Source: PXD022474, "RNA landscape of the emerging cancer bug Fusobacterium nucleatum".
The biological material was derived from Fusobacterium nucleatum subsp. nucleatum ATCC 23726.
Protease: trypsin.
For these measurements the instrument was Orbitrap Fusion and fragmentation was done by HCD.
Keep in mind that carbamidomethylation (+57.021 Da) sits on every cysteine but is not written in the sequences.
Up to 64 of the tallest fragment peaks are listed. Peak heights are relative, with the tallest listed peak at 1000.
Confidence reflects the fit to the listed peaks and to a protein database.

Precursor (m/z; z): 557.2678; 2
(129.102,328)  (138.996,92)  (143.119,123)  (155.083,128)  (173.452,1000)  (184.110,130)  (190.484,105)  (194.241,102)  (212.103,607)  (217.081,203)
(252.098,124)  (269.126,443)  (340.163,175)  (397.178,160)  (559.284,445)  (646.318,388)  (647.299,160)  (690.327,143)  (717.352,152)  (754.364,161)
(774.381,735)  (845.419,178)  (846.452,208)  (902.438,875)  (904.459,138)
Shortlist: {"(+26)-GQGAGASPETGR": "90%"}
Theoretical neutral mass: 1112.5210 Da; Intensity explained: 60%; Protein match: Cell division protein FtsZ (ftsZ, D5RBA6); Residues: 65-76; Protein's organism: Fusobacterium nucleatum; Precursor neutral mass: 1112.521 Da
Identified fragments:
(129.102,328)(?)  (138.996,92)(?)  (143.119,123)(?)  (155.083,128)(?)  (173.452,1000)(?)  (184.110,130)(a2)  (190.484,105)(?)  (194.241,102)(?)  (212.103,607)(b2)  (217.081,203)(?)
(252.098,124)(b3-NH3)  (269.126,443)(b3)  (340.163,175)(b4)  (397.178,160)(b5)  (559.284,445)(y5)  (646.318,388)(y6)  (647.299,160)(?)  (690.327,143)(?)  (717.352,152)(y7)  (754.364,161)(?)
(774.381,735)(y8)  (845.419,178)(y9)  (846.452,208)(?)  (902.438,875)(y10)  (904.459,138)(?)